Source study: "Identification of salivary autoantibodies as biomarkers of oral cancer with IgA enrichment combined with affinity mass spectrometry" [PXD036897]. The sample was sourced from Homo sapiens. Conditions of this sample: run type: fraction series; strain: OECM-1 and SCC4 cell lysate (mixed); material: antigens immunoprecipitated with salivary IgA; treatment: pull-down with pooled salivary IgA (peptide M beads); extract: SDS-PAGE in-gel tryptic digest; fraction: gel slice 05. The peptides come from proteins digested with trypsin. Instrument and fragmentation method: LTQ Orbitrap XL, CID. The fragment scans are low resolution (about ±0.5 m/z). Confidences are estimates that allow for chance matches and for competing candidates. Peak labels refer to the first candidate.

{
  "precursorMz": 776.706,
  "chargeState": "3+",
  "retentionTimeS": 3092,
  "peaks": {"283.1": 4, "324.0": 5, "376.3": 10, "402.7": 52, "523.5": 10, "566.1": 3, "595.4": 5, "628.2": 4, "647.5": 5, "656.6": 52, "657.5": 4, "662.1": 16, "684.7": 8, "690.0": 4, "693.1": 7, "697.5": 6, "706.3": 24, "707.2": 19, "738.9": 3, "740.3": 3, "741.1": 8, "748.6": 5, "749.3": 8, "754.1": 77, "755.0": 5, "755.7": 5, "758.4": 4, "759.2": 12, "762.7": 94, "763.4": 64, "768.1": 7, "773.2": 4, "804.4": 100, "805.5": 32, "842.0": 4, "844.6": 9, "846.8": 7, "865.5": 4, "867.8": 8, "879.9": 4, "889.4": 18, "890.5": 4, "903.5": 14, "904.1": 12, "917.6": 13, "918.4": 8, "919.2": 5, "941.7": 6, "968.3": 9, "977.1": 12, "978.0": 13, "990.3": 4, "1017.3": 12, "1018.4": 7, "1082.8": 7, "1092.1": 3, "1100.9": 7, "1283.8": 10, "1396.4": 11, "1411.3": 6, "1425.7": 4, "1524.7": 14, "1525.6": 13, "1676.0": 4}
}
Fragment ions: y3 (376.3) | y4 (523.5) | y7 (804.4) | y7^2 (402.7) | y8 (917.6) | y11^2 (628.2) | y12^2 (656.6) | y15^2 (846.8) | b9 (1017.3) | b14 (1524.7) | b14^2 (762.7) | b16^2 (867.8) | b17^2 (903.5) | b18^2 (977.1) | y12-H2O^2 (647.5) | b3-H2O (283.1) | b14-H2O^2 (754.1) | a7 (759.2) | b13^2 or y13^2 (706.3) | y7 13C (805.5) | b9 13C (1018.4) | b14 13C (1525.6)
Proposed peptides:
1. KGDTFSC[+47.9847]MVGHEALPLAFTQK [highly likely]
Modified residues: trioxidation on C7 | Elemental formula: C101H158N26O33S2 | Monoisotopic mass: 2327.0926 Da | Explained intensity: 63% | Residues the ladder does not order: K1-S6, C7-V9, H11-A13, P15-L16, T19-K21